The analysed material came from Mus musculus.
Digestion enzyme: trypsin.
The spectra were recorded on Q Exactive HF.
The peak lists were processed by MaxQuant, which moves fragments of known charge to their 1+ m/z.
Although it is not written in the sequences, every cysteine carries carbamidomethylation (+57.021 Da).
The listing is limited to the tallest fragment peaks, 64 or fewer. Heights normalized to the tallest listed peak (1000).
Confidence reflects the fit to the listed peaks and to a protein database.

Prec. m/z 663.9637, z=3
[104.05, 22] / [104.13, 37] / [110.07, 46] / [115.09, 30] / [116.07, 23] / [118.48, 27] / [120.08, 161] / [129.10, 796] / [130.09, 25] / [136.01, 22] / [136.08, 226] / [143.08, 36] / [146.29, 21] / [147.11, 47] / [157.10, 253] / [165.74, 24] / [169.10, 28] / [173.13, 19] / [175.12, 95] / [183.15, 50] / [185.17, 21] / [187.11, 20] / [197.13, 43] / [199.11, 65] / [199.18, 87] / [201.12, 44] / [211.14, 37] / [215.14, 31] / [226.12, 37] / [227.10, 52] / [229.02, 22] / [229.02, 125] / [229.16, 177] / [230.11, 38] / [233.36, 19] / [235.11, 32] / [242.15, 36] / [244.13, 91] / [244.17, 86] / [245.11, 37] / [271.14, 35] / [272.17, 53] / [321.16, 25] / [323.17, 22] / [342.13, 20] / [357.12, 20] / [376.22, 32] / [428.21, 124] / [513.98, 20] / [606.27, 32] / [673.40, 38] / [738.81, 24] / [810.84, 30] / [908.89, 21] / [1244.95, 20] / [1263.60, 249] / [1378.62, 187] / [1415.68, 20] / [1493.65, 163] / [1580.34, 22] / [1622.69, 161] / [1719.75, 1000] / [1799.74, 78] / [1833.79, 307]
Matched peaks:
| m/z | ion |
|---|---|
| 104.05 | M immonium |
| 120.08 | F immonium |
| 129.10 | a2 |
| 136.08 | Y immonium |
| 157.10 | b2 |
| 175.12 | y1 |
| 199.11 | internal PE-CO |
| 227.10 | internal PE |
| 235.11 | internal SF |
| 271.14 | b3 |
| 321.16 | y2-NH3 |
| 342.13 | internal PED |
| 738.81 | y11-NH3^2+ |
| 908.89 | y14-NH3^2+ |
| 1263.60 | y9 |
| 1378.62 | y10 |
| 1493.65 | y11 |
| 1622.69 | y12 |
| 1719.75 | y13 |
| 1833.79 | y14 |
Likeliest peptide: GVNPEDDFQREMSFYR (probable, 90%)
Modifications: none
Matched intensity: 67%
Bond coverage: 7 of 15
Source protein: Probable rRNA-processing protein EBP2 (Ebna1bp2, Q9D903)
Taxon: Mus musculus
Precursor neutral mass: 1988.869 Da